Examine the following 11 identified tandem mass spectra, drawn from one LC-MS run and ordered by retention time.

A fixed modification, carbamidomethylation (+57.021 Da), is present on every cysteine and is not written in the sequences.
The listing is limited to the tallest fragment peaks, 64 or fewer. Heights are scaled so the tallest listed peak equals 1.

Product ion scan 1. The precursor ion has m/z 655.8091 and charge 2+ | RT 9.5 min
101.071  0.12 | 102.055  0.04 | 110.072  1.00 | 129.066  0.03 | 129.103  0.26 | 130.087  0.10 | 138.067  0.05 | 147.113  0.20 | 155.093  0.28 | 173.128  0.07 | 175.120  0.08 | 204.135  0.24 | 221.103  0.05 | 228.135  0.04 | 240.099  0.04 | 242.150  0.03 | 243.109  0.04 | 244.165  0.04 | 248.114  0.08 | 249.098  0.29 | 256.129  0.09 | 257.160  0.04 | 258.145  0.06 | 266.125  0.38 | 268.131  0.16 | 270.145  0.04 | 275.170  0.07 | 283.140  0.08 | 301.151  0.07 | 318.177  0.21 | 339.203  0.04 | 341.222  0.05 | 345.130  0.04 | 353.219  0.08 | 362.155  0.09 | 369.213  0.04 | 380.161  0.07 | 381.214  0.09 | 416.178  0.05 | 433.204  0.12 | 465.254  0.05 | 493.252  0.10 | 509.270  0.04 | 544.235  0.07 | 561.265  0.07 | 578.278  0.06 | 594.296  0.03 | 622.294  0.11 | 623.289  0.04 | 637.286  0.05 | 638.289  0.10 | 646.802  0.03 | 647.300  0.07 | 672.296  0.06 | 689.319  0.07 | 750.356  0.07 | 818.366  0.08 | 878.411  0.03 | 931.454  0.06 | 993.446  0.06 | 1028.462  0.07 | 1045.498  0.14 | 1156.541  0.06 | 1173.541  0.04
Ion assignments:
y1 147.113
y2 204.135
y3 318.177
y4 433.204
y5 561.265
y6 689.319
y7 818.366
y8 931.454
y9 1045.498
y10 1173.541
b2 266.125
b4 493.252
b5 622.294
b6 750.356
b7 878.411
b8 993.446
y1-H2O 129.103
y1-NH3 130.087
y3-NH3 301.151
y4-NH3 416.178
y5-NH3 544.235
y6-NH3 672.296
y9-NH3 1028.462
y10-NH3 1156.541
y10-H2O++ 578.278
b2-H2O 248.114
b2-NH3 249.098
b3-H2O 362.155
a4 465.254
a5 594.296
precursor-H2O++ 646.802
precursor-NH3++ 647.300
int NL 228.135
int QN 243.109
imm. Q 101.071
imm. E 102.055
imm. H 110.072
Possible identities: {"HQNLEQQDNGK": "high, 99%"}
Modified residues: none; Formula: C52H83N19O21; Matched intensity: 72%; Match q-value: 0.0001; Neutral mass: 1309.604 Da; Residues the ladder does not order: none

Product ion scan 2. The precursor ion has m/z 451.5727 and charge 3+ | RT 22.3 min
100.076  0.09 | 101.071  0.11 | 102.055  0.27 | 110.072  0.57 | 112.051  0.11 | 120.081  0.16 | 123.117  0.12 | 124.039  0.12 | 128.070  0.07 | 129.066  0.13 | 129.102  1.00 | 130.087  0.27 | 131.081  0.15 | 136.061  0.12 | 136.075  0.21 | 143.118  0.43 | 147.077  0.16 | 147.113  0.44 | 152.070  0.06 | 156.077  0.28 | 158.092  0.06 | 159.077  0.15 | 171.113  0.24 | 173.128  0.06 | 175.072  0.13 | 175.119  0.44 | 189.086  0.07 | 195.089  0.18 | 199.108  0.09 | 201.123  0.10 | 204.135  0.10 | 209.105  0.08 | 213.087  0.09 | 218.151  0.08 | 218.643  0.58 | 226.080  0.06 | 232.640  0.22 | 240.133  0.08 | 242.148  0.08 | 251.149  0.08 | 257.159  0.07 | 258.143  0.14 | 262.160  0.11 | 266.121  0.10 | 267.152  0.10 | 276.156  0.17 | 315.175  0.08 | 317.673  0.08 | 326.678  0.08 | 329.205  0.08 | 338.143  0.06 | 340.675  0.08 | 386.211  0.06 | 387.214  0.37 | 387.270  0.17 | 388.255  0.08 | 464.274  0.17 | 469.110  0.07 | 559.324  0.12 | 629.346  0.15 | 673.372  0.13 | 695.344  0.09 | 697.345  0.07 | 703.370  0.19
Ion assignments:
y1 175.119
y3 387.270
y5 559.324
y6 673.372
b4 464.274
b4++ 232.640
b5++ 276.156
b6++ 340.675
y1-NH3 158.092
y2-NH3 257.159
b5-H2O++ 267.152
imm. E 102.055
imm. H 110.072
Possible identities: {"GRLHSENGDLVR": "high, 99%"}
Modified residues: none; Formula: C55H93N21O19; Matched intensity: 24%; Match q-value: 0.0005; Neutral mass: 1351.696 Da; Residues the ladder does not order: G1-H4, G8-D9, L10-V11

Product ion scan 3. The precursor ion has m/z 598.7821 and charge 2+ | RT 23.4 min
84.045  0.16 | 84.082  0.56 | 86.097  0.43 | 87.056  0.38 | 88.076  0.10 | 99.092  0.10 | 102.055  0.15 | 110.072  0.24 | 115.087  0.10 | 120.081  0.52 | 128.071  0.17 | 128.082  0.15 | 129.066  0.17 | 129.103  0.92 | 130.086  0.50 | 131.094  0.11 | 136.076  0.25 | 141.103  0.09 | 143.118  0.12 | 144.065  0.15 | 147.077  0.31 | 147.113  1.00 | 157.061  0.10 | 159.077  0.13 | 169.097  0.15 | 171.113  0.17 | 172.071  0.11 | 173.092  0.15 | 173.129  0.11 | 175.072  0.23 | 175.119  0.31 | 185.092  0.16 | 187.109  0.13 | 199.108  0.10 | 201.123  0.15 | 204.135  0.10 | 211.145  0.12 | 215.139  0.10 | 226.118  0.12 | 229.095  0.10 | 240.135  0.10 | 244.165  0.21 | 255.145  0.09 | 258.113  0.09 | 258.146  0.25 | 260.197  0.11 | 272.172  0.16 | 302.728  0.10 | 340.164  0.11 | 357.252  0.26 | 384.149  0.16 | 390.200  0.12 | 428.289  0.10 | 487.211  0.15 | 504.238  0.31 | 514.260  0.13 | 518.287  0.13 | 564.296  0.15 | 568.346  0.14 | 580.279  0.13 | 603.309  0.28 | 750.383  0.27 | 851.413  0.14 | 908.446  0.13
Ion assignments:
y1 147.113
y3 390.200
y4 504.238
y5 603.309
y6 750.383
y7 851.413
y8 908.446
b2 175.072
y1-H2O 129.103
y1-NH3 130.086
y2-H2O 258.146
y4-NH3 487.211
b2-H2O 157.061
a2 147.077
imm. E-H2O 84.045
imm. K-NH3 84.082
imm. N 87.056
imm. E 102.055
imm. F 120.081
Possible identities: {"SSNGTFVNNEK": "high, 99%"}
Modified residues: none; Formula: C49H77N15O20; Matched intensity: 50%; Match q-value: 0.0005; Neutral mass: 1195.550 Da; Residues the ladder does not order: N9-E10

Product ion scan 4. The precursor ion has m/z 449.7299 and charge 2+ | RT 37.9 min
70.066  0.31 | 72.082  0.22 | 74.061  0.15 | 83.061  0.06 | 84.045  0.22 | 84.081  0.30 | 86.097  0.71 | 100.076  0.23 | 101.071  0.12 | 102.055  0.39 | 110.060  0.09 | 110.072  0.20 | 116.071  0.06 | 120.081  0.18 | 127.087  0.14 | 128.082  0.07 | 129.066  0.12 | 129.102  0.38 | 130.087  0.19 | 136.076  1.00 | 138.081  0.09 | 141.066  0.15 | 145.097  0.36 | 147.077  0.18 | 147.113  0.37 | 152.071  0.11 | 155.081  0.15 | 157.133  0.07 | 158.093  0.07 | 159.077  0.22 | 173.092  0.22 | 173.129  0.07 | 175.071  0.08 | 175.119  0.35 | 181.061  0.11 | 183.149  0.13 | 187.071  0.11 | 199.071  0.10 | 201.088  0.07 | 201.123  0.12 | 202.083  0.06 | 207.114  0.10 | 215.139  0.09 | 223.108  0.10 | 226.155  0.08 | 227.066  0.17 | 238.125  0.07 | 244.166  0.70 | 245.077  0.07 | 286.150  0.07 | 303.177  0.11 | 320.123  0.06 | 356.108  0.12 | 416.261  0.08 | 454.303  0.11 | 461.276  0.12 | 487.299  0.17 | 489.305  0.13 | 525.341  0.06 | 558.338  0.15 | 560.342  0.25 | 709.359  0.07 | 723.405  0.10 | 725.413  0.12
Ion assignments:
y1 147.113
y2 244.166
y4 454.303
y5 525.341
b2 245.077
y1-H2O 129.102
y1-NH3 130.087
y2-H2O 226.155
b2-H2O 227.066
b3-H2O 356.108
a1 102.055
imm. P 70.066
imm. E-H2O 84.045
imm. K-NH3 84.081
imm. L/I 86.097
Possible identities: {"EDEAPLPK": "high, 98%"}
Modified residues: none; Formula: C39H63N9O15; Matched intensity: 37%; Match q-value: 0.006; Neutral mass: 897.445 Da; Residues the ladder does not order: E1-D2, P5-L6

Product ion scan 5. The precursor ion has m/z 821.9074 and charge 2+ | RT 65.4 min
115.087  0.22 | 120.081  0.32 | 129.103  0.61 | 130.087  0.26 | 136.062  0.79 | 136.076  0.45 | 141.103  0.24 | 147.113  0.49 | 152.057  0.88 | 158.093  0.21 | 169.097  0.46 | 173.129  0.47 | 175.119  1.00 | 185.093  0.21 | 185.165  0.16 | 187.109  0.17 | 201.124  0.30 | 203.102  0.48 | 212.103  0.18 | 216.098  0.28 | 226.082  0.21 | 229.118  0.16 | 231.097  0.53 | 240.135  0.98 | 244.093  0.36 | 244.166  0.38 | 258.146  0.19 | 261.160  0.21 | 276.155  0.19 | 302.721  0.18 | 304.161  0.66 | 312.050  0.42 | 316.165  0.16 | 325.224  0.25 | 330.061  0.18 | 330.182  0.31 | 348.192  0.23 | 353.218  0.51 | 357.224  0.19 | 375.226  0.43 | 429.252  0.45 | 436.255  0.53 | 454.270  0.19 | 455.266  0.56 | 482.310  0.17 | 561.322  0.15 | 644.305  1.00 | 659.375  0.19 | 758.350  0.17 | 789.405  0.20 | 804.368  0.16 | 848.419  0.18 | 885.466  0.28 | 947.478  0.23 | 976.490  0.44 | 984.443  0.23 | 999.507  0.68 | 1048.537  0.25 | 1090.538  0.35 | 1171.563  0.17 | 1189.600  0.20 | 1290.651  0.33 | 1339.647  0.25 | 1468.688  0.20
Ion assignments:
y1 175.119
y2 304.161
y5 659.375
y7 885.466
y8 999.507
y10 1171.563
b2 201.124
b3 357.224
b6 644.305
b7 758.350
b9 984.443
b12 1339.647
b13 1468.688
y1-NH3 158.093
a2 173.129
Possible identities: {"SIRDGDNPELLEER": "high, 99%"}
Modified residues: none; Formula: C67H111N21O27; Matched intensity: 27%; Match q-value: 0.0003; Neutral mass: 1641.800 Da; Residues the ladder does not order: S1-I2, G5-D6, P8-E9, L10-E12

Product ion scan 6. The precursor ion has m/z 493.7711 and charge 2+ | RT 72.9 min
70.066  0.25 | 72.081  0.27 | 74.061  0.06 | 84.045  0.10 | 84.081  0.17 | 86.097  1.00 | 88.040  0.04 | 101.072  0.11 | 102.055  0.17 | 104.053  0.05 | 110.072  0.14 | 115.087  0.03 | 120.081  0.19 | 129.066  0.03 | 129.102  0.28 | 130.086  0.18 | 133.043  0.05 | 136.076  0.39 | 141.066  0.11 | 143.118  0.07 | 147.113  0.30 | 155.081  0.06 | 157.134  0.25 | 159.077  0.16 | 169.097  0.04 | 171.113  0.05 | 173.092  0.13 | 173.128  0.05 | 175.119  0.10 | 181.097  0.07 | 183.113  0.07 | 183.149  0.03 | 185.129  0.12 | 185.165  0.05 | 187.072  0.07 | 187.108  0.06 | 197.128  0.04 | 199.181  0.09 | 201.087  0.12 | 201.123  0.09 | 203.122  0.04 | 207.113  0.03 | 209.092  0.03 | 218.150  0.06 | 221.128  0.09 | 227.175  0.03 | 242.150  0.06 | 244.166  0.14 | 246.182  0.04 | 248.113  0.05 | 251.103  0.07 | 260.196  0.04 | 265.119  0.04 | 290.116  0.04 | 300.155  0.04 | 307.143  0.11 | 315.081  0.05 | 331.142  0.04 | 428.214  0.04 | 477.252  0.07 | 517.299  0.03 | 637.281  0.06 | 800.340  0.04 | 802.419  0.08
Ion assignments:
y1 147.113
y2 244.166
y7 802.419
b2 185.129
b3 242.150
y1-H2O 129.102
y1-NH3 130.086
a2 157.134
int GLQE 428.214
imm. P 70.066
imm. E-H2O 84.045
imm. K-NH3 84.081
imm. L/I 86.097
imm. Q 101.072
imm. E 102.055
imm. M 104.053
Possible identities: {"LAGLQEMPK": "fairly high, 90%"}
Modified residues: none; Formula: C43H75N11O13S; Matched intensity: 47%; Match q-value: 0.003; Neutral mass: 985.528 Da; Residues the ladder does not order: L1-A2, L4-M7

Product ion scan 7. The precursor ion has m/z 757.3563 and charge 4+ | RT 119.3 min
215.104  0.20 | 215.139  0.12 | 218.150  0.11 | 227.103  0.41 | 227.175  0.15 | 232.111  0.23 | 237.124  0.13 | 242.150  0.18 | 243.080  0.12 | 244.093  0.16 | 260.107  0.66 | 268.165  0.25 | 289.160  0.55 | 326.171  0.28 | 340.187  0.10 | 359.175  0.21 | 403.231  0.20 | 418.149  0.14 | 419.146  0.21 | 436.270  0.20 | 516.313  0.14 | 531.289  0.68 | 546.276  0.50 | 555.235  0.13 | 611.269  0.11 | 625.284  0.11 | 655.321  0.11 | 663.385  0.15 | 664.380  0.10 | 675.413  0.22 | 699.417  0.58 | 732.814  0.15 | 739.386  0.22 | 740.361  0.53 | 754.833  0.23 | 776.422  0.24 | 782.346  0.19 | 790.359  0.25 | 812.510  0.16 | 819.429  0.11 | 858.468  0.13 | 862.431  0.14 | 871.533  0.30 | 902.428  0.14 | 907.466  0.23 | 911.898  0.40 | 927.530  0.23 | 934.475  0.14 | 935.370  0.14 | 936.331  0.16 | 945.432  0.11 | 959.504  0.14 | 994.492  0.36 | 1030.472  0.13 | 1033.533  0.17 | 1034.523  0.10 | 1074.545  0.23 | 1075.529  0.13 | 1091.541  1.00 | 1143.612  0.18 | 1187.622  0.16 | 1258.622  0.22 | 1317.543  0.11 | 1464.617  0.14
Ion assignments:
y7 776.422
y8 907.466
y9 994.492
y10 1091.541
y10++ 546.276
b2 260.107
b3 359.175
b13++ 754.833
b14++ 790.359
b17++ 911.898
a2 232.111
int AGD 244.093
int DIP 326.171
Possible identities: {"VCVFGDQHHLDEAAAGDIPSMSADDLKK": "fairly high, 90%"}
Modified residues: only the fixed ones; Formula: C128H200N36O45S2; Matched intensity: 32%; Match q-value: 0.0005; Neutral mass: 3025.396 Da; Residues the ladder does not order: V1-C2, F4-A13, A15-D17, S22-K28

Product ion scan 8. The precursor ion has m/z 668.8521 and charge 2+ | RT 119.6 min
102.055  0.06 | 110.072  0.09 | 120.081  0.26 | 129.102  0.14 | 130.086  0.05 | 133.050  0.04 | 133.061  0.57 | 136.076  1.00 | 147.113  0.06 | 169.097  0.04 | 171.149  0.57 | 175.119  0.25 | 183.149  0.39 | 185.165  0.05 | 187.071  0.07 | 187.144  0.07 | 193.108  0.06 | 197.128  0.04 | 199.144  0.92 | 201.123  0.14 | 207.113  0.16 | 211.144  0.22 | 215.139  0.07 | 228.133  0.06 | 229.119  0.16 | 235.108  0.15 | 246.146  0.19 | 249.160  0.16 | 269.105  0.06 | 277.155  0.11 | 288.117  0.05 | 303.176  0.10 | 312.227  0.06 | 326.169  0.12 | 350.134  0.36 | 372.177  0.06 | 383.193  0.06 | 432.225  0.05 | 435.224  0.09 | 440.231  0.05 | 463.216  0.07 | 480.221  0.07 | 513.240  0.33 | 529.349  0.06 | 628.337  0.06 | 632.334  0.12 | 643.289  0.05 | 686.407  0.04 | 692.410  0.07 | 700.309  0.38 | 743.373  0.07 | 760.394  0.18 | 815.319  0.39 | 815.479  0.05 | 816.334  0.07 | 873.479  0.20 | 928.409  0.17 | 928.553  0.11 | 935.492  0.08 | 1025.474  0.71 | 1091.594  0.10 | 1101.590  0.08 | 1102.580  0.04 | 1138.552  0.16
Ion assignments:
y1 175.119
y4 480.221
y5 643.289
y6 700.309
y8 928.409
y9 1025.474
y9++ 513.240
y10 1138.552
b2 199.144
b3 312.227
a2 171.149
int LP-CO 183.149
int LD-CO 201.123
int LP 211.144
int LD 229.119
int PLD 326.169
int PLDG 383.193
imm. Y 136.076
Possible identities: {"VVLPLDGYSSMR": "high, 99%"}
Modified residues: none; Formula: C59H97N15O18S; Matched intensity: 53%; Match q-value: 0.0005; Neutral mass: 1335.690 Da; Residues the ladder does not order: L5-D6, S9-M11

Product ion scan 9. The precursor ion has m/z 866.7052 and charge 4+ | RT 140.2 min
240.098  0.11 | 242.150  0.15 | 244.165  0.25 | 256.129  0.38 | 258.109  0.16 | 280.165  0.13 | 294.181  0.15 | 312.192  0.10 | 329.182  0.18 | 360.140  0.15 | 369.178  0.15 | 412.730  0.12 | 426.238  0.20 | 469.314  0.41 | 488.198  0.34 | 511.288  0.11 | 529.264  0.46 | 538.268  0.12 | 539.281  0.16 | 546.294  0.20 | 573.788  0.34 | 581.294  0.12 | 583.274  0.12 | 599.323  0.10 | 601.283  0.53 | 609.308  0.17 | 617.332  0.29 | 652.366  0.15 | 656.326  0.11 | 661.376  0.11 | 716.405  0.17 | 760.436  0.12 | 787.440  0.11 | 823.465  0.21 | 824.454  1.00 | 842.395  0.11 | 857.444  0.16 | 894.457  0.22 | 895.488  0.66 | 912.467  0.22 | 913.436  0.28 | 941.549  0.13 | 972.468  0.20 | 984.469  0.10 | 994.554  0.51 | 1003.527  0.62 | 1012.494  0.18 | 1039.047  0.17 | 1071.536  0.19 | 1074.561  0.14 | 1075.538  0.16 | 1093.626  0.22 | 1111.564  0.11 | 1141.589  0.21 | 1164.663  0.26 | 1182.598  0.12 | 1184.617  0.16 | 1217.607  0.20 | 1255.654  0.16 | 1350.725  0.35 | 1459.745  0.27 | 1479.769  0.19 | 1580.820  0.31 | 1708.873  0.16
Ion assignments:
y2 244.165
y4 469.314
y7 824.454
y7++ 412.730
y8 895.488
y9 994.554
y10 1093.626
y11 1164.663
y13 1350.725
y14 1479.769
y15 1580.820
y16 1708.873
y19++ 1003.527
y20++ 1039.047
y21++ 1074.561
b3 360.140
b4 488.198
b5 601.283
b8 912.467
b9 1075.538
b11 1217.607
b5-H2O 583.274
b8-H2O 894.457
int EQ-H2O 240.098
int QI 242.150
int EQ 258.109
int PLT-H2O 294.181
int PLT 312.192
int TVQ 329.182
int PTVQ 426.238
int PLTYA 546.294
int PEEPK 581.294
int PLTYAA 617.332
int PTVQTE 656.326
Possible identities: {"TEEQIPLTYAAVAAPTVQTEGEAVVAPEEPKPK": "high, 99%"}
Modified residues: none; Formula: C154H247N37O53; Matched intensity: 63%; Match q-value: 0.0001; Neutral mass: 3462.792 Da; Residues the ladder does not order: T1-E3, P6-T8, P15-V17, G21-E22, P27-E29, P30-K31, P32-K33

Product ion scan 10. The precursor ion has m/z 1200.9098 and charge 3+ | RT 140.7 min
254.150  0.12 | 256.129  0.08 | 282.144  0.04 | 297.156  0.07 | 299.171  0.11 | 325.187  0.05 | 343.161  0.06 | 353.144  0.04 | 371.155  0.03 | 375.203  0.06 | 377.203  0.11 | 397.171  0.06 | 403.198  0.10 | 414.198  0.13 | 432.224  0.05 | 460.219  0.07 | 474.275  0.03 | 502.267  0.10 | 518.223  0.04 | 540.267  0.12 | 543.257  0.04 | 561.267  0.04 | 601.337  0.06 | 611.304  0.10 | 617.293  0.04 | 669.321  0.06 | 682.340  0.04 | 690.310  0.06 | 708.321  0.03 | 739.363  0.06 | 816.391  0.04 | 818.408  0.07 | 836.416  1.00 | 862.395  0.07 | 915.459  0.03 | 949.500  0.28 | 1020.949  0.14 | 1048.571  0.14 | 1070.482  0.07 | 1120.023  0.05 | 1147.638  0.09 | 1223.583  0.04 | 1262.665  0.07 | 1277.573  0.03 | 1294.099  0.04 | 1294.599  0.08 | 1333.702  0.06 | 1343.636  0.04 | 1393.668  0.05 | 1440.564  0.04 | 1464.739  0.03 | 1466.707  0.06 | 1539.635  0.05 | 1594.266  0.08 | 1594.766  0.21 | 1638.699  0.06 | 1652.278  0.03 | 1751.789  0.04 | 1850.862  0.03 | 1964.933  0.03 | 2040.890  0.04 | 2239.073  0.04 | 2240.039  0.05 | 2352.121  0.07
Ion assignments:
y3 377.203
y4 540.267
y5 611.304
y6 682.340
y7 739.363
y8 836.416
y9 949.500
y10 1048.571
y11 1147.638
y12 1262.665
y13 1333.702
y14 1464.739
y20 1964.933
y22++ 1120.023
y25++ 1294.099
y26++ 1343.636
y28++ 1466.707
y31++ 1594.266
b3 299.171
b4 414.198
b7 669.321
b8 816.391
b9 915.459
y8-H2O 818.408
b3-NH3 282.144
b4-NH3 397.171
int PSA 256.129
int PGAA 297.156
int NLD 343.161
int DPSA 371.155
int PSAF 403.198
int PGAAY 460.219
int PSAFV 502.267
int PGAAYT 561.267
int PSAFVV 601.337
y25++ M+1 1294.599
y31++ M+1 1594.766
Possible identities: {"ANLDPSAFVVYQGHHGDAGAEMADVVLPGAAYTEK": "high, 99%"}
Modified residues: none; Formula: C159H238N42O52S; Matched intensity: 73%; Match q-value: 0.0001; Neutral mass: 3599.708 Da; Residues the ladder does not order: A1-L3, P5-A7, Y11-G13, G16-E21, T33-K35

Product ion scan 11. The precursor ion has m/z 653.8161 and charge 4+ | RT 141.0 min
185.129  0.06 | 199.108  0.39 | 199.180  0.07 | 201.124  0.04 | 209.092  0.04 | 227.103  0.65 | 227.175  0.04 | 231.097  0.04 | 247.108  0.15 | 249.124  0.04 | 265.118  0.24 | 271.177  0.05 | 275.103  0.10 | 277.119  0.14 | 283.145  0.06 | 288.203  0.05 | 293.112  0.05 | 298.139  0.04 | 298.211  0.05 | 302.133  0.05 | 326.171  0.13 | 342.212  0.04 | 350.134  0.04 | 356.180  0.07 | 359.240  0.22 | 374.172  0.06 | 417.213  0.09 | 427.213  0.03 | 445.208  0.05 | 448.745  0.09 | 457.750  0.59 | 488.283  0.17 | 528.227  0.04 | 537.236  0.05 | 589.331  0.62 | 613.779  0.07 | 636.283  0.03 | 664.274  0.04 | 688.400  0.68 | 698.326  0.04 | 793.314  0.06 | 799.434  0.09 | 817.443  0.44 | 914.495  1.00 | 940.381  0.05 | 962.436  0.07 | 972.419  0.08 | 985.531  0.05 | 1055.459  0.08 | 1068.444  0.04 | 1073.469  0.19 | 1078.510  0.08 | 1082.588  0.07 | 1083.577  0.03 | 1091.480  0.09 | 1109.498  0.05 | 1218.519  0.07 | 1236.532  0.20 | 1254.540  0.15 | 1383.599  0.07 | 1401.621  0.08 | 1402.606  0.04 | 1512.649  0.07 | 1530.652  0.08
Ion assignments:
y2 288.203
y3 359.240
y4 488.283
y5 589.331
y6 688.400
y7 817.443
y8 914.495
y8++ 457.750
y9 985.531
y10 1082.588
b2 293.112
b3 350.134
b9 1091.480
b10 1254.540
b11 1401.621
b12 1530.652
y2-NH3 271.177
y3-NH3 342.212
y7-H2O 799.434
y8-H2O++ 448.745
b2-H2O 275.103
b4-H2O 445.208
b8-H2O 972.419
b9-H2O 1073.469
b9-H2O++ 537.236
b10-H2O 1236.532
b11-H2O 1383.599
b12-H2O 1512.649
a2 265.118
int AL 185.129
int EP-CO 199.108
int VT 201.124
int EP-H2O 209.092
int EP 227.103
int TE 231.097
int FE-CO 249.124
int FE 277.119
int EPA 298.139
int TEA 302.133
int PEV 326.171
int FEP 374.172
Possible identities: {"EYGLQFHDTYFEPAPEVTEALR": "high, 99%"}
Modified residues: none; Formula: C120H170N28O38; Matched intensity: 84%; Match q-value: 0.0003; Neutral mass: 2611.235 Da; Residues the ladder does not order: E1-Y2, L4-T9, L21-R22

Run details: The study's record names Caenorhabditis elegans and Homo sapiens. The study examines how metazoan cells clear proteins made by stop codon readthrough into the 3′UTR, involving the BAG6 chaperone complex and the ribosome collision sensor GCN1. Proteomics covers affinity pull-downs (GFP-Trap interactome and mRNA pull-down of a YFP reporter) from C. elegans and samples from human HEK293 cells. Digest: trypsin. Instrument: Q Exactive HF, HCD.